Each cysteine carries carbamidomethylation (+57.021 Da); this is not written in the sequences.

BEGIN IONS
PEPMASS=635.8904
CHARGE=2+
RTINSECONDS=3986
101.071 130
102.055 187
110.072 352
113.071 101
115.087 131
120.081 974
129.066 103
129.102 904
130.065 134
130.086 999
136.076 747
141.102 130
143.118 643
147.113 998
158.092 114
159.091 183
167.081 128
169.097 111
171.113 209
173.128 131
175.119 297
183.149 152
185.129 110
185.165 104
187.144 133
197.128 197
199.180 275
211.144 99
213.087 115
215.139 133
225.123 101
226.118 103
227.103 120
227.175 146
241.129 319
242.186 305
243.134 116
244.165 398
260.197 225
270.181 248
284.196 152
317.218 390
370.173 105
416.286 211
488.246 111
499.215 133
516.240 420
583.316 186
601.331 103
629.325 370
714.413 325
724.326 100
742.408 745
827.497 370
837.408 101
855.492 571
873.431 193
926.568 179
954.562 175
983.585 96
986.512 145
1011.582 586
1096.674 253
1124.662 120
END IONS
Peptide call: TREELLLVGLK
Confidence in the match: 99%
PTMs: none | Calculated monoisotopic mass: 1269.7656 Da | Mass error: +0.5 ppm | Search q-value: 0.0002 | Protein match: Proline dehydrogenase (Bm1845, A0A0H5SCE5) | Protein positions: 89-99 | Species: Brugia malayi | Order not fixed by the main ion series: T1-E4
Marked peaks: 102.06 imm E; 129.10 y1-H2O; 130.09 y1-NH3; 147.11 y1; 241.13 b2-NH3; 242.19 y2-H2O; 260.20 y2; 270.18 int(LVG); 317.22 y3; 370.17 b3-NH3; 416.29 y4; 488.25 a4; 499.22 b4-NH3; 516.24 b4; 601.33 a5; 629.33 b5; 714.41 a6; 742.41 b6; 827.50 a7; 855.49 b7; 926.57 a8; 954.56 b8; 983.59 a9; 1011.58 b9; 1096.67 a10; 1124.66 b10

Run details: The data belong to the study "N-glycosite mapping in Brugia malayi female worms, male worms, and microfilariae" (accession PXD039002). Sampled organism(s): Brugia malayi. Conditions of this sample: material: microfilariae; time: microfilariae; treatment: PNGase F deglycosylation in 18O water; extract: total tryptic peptides (no enrichment). Proteins were subjected to digestion with trypsin. Fragmentation was carried out by HCD, with Q Exactive as the instrument.